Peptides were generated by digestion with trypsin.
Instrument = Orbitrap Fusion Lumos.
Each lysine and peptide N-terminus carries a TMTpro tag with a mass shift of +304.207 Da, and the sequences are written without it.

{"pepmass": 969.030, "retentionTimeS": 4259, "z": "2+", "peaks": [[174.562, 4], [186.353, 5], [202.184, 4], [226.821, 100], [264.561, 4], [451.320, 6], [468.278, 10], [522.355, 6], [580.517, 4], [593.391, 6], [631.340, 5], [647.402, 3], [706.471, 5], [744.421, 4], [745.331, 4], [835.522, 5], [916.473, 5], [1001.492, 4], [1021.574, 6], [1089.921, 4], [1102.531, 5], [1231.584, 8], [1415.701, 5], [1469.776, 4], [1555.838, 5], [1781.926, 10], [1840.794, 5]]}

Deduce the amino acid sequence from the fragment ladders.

Neutral mass 1936.045 Da (precursor m/z 969.030, 2+).

y series, C-terminal residue first, counted from water plus a proton (19.018):
y1 451.320: +432.302 = K(+304.21)
y2 522.355: +71.035 = A
y3 593.391: +71.036 = A
y4 706.471: +113.080 = L/I
y5 835.522: +129.051 = E
y7 1021.574: +186.052 = a gap that could be A + D, or E + G
y? 1469.776: +448.202 = a gap, not read here
What is left from the last y ion to MH+: 467.28 = Y with the terminal +304.21

b ladder from the N-terminus, baseline proton = 1.007:
b1 468.278: +467.271 = Y with the terminal +304.21
b2 631.340: +163.062 = Y
b3 744.421: +113.081 = L/I
b5 916.473: +172.052 = a gap that could be D + G
b7 1102.531: +186.058 = a gap that could be A + D, or E + G
b8 1231.584: +129.053 = E
b10 1415.701: +184.117 = a gap that could be A + L/I
Last b ion to whole peptide (MH+, less water): 503.34 = a gap that could be A + K(+304.21)

So far the sequence reads YYL[gap 172.052][gap 186.058]ELAAK, with masses in place of the unread parts. Each L may be isoleucine.

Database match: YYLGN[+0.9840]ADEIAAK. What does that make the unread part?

- GN[+0.9840]: calculated 172.048, observed 172.052
- AD: calculated 186.064, observed 186.058
The peptide's calculated mass is 1936.044 Da.

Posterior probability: 98%
Interpreted peaks: 468.278 is b1; 1231.584 is b8; 1021.574 is y7; 451.320 is y1; 522.355 is y2; 593.391 is y3; 916.473 is b5; 1102.531 is b7; 631.340 is b2; 1415.701 is b10; 706.471 is y4; 835.522 is y5; 1469.776 is y11; 744.421 is b3